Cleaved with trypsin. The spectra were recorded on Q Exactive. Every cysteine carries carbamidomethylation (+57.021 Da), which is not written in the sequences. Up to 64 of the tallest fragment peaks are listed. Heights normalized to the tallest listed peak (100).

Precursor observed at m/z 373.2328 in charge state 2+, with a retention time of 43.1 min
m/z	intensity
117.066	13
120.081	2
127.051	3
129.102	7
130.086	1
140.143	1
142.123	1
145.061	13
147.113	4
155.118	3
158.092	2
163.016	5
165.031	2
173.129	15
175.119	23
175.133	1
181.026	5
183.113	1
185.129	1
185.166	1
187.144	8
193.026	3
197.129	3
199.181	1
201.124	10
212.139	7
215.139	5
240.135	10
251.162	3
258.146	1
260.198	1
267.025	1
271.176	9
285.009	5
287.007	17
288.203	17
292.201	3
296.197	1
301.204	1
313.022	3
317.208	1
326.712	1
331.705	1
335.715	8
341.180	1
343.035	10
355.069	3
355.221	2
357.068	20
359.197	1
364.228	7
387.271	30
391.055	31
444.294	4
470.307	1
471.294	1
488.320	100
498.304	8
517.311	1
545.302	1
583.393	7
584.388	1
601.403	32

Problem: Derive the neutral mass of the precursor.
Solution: 744.451 Da. Working: subtract the proton mass 1.00728 from the m/z, then multiply by 2.

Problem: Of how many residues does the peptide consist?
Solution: The peptide is 7 residues long.

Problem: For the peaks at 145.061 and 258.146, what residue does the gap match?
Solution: That is a gap of 113.085, so it matches leucine or isoleucine (L/I) (residue mass 113.084).

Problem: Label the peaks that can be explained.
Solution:
y1: 175.119
y2: 288.203
y3: 387.271
y4: 488.320
y5: 601.403
y5++: 301.204
b2: 145.061
b3: 258.146
b4: 359.197
y1-NH3: 158.092
y2-NH3: 271.176
y4-H2O: 470.307
y4-NH3: 471.294
y5-H2O: 583.393
y5-H2O++: 292.201
y6-H2O++: 335.715
b2-H2O: 127.051
b3-H2O: 240.135
b4-H2O: 341.180
a2: 117.066
p-H2O++: 364.228
internal-SL-CO: 173.129
internal-SL-H2O: 183.113
internal-LT-CO: 187.144
internal-LT-H2O: 197.129
internal-SL: 201.124
internal-LT: 215.139

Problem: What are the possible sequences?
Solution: GSLTVLR
Confidence in the match: very high, 98%

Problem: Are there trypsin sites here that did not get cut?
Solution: It has none.